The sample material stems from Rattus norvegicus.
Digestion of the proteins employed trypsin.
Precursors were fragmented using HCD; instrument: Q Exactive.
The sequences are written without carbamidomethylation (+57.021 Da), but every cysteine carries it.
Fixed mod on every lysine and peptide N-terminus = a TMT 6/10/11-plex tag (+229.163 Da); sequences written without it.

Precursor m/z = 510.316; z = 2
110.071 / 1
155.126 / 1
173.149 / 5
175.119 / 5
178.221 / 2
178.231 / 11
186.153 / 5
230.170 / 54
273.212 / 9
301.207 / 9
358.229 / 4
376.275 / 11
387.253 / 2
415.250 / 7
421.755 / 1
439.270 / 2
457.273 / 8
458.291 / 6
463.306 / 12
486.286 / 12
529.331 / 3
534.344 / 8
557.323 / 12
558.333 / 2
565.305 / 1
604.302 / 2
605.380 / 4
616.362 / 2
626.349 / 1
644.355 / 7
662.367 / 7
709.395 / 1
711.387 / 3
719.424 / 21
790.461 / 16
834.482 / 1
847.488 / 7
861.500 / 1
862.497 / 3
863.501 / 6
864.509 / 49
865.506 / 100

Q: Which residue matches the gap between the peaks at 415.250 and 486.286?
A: Between the peaks lies a gap of 71.036, matching alanine (A), for which the residue mass is 71.037.

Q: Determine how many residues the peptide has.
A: A total of 7 residues.

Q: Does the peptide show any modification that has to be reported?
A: No, none to report.

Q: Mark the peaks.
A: intact tag at 230.170 | a1 at 273.212 | b1 at 301.207 | b2 at 358.229 | y1 at 376.275 | a3 at 387.253 | b3 at 415.250 | a4 at 458.291 | y2 at 463.306 | b4 at 486.286 | a5 at 529.331 | y3 at 534.344 | b5 at 557.323 | y4 at 605.380 | a6 at 616.362 | b6-H2O at 626.349 | b6 at 644.355 | y6 at 719.424

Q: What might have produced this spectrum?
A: AGGAASK
How sure: firm, 99%

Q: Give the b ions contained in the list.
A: b1, b2, b3, b4, b5 and b6.

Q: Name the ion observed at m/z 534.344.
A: The peak at m/z 534.344 comes from y3, that is, the last 3 residues (ASK), charge 1+.